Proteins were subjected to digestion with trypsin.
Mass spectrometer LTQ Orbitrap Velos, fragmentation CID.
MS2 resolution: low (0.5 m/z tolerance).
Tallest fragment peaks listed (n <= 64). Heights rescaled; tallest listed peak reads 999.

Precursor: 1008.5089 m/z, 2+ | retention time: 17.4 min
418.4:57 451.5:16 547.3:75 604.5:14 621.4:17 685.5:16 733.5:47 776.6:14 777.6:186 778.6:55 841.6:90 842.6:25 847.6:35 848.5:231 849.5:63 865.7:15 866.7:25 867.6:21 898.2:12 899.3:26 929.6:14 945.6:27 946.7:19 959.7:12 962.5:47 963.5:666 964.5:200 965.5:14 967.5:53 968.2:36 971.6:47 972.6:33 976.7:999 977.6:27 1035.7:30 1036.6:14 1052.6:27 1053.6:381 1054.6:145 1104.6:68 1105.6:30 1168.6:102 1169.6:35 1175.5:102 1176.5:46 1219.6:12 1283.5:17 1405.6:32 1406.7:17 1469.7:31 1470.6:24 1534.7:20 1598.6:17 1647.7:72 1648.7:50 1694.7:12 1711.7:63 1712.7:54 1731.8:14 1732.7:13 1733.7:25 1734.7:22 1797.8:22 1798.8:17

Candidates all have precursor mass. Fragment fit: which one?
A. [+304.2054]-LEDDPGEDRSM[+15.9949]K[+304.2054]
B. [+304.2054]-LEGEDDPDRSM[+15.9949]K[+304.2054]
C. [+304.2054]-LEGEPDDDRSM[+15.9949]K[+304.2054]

The answer is B, [+304.2054]-LEGEDDPDRSM[+15.9949]K[+304.2054].

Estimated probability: 99%
Identified fragments:
b6 963.5
y6 1053.6
b5 848.5
b6 isotope 964.5
y6 isotope 1054.6
y7 1168.6
b8 1175.5
y4 841.6
b2 547.3
b5 isotope 849.5
b1 418.4
b4 733.5
b8 isotope 1176.5
y7 isotope 1169.6
y10 1469.7
y6-18 1035.7
b6-18 945.6
y4 isotope 842.6
y10 isotope 1470.6
b6-18 isotope 946.7
y3 685.5